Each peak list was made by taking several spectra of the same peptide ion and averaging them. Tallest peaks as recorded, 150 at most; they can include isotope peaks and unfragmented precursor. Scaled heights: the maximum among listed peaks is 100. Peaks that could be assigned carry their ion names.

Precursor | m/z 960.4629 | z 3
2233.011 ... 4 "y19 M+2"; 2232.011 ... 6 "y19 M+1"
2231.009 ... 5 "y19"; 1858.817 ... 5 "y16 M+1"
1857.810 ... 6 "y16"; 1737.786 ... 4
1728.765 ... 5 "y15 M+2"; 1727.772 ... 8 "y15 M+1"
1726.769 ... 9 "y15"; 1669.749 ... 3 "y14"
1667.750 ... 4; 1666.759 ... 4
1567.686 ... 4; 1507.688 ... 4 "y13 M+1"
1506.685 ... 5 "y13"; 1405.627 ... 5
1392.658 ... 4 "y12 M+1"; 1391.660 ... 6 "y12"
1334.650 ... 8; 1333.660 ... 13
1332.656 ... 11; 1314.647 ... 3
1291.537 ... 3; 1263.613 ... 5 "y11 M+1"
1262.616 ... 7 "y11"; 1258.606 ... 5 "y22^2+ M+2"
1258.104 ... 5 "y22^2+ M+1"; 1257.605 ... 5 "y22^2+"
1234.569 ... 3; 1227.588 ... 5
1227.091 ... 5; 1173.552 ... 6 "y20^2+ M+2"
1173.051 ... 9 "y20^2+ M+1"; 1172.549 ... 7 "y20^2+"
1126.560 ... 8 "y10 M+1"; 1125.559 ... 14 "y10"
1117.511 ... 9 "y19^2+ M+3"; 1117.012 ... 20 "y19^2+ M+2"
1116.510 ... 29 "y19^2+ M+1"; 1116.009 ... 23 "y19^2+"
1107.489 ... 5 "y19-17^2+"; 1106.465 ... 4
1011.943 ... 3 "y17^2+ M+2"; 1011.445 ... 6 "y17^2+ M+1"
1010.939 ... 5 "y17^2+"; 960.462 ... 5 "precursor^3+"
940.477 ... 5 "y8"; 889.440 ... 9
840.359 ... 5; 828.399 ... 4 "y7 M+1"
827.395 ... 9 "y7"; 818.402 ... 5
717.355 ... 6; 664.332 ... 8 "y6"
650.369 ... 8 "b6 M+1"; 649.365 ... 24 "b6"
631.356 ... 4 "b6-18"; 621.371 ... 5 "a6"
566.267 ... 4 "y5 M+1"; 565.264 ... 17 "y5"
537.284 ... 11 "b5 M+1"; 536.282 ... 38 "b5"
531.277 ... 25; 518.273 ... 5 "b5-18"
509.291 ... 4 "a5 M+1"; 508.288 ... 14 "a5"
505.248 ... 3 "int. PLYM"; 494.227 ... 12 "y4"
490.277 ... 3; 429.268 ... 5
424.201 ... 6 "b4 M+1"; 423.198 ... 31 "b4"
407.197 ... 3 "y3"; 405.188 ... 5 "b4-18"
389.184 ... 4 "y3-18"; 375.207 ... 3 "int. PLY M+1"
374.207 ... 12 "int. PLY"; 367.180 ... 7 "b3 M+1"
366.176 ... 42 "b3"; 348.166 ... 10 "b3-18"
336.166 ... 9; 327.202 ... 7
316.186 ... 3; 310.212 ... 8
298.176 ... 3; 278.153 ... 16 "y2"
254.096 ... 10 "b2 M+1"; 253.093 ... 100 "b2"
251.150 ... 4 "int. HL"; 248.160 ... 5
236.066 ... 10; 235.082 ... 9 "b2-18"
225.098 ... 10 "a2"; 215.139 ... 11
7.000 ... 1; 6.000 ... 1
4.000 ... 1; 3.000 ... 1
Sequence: DHLGIIPLYMGYDEHGQLYVASEMK
Est. probability: 99%
Competing matches: none found
Elemental formula: C130H195N31O39S2
Residues whose order the peaks leave open: D1-H2, P7-L8, G16-Q17, M24-K25

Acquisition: Biological source: Escherichia coli. The fragments were produced by HCD.